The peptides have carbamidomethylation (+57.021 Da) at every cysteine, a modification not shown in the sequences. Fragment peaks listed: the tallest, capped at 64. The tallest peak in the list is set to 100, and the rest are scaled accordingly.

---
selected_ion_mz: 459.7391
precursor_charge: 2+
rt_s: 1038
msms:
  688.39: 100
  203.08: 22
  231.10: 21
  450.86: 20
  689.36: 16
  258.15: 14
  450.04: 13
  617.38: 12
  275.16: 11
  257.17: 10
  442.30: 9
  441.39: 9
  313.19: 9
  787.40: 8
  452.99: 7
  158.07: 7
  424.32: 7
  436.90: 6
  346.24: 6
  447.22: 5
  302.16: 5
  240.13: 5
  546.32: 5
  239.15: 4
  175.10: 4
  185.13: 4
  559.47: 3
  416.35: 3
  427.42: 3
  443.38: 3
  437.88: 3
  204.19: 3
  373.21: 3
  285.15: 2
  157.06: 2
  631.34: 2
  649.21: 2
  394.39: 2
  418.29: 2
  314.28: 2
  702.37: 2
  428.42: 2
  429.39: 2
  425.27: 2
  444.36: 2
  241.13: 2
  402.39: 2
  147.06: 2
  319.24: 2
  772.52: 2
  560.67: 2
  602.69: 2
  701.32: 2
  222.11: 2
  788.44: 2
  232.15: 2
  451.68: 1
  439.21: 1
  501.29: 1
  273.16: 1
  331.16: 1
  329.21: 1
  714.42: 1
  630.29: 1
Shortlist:
* MVAAQEAAK - confident, 99%
Theoretical neutral mass: 917.4641 Da
Error: -0.4 ppm
Explained intensity: 53%
Organism: Mycobacterium tuberculosis
Ions assigned:
203.08	a2
231.10	b2
302.16	b3
373.21	b4
418.29	y4
450.86	precursor-18^2+
501.29	b5
546.32	y5
617.38	y6
630.29	b6
688.39	y7
689.36	y7 13C
701.32	b7
787.40	y8
788.44	y8 13C

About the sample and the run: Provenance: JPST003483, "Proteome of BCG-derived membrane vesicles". The analysed material came from Mycobacterium tuberculosis variant bovis BCG. Vesicle proteins (10 µg) separated by 12% SDS-PAGE, Coomassie stained, 4 gel pieces per lane excised, reduced, alkylated, trypsin in-gel digested; nanoLC-MS/MS on Orbitrap Velos Pro with Advance UHPLC. Recorded for this sample: strain: BCG; material: membrane vesicles; extract: SDS-PAGE in-gel tryptic digest. Digestion: trypsin. Data were collected on LTQ Orbitrap Velos Pro. The fragment scans are low resolution (about ±0.5 m/z).